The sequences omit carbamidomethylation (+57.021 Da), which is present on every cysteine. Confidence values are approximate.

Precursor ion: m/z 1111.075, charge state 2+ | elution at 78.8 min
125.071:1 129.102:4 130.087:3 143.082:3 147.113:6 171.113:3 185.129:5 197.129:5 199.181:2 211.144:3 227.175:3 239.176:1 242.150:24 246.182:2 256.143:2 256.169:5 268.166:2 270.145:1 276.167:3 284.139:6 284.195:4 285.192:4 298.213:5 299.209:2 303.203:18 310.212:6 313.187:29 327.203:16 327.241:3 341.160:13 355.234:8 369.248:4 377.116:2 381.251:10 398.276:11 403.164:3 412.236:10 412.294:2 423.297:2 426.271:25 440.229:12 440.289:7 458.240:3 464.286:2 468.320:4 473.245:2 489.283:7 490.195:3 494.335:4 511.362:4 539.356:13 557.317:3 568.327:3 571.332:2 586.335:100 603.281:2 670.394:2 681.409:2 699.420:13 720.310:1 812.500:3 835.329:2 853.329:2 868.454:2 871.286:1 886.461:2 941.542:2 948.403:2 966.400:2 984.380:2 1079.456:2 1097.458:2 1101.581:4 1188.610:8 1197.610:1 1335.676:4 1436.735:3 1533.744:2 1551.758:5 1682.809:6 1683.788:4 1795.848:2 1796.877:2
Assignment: AAVALLMDTFSCELLPWGVK
P(correct): 99%
Modifications: only the fixed ones | Calculated monoisotopic mass: 2220.1323 Da | Bond coverage: 18 of 19 | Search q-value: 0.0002 | Protein: 11-beta-hydroxysteroid dehydrogenase type 2 (HSD11B2, P80365) | Observed mass: 2220.135 Da
What each peak is:
125.071: b2-H2O
129.102: y1-H2O
130.087: y1-NH3
143.082: b2
147.113: y1
171.113: internal AV
185.129: internal AL
199.181: internal LL-CO
211.144: internal LP
227.175: internal LL
242.150: b3
246.182: y2
256.143: internal PW-CO
284.139: internal PW
284.195: internal VAL
285.192: y3-H2O
298.213: internal ALL
303.203: y3
313.187: b4
341.160: internal PWG
355.234: internal AVAL
377.116: internal SCE
398.276: a5
403.164: internal CEL
426.271: b5
440.229: internal PWGV
473.245: internal LLMD
489.283: y4
490.195: internal SCEL
511.362: a6
539.356: b6
586.335: y5
670.394: b7
699.420: y6
812.500: y7
868.454: b9-H2O
941.542: y8
1101.581: y9
1188.610: y10
1335.676: y11
1436.735: y12
1533.744: y13-H2O
1551.758: y13

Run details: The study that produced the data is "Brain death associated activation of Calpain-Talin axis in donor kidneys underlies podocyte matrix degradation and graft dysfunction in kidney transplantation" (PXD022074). Material from Homo sapiens was analysed. For digestion, trypsin was used. The experiment used Q Exactive HF as its mass spectrometer.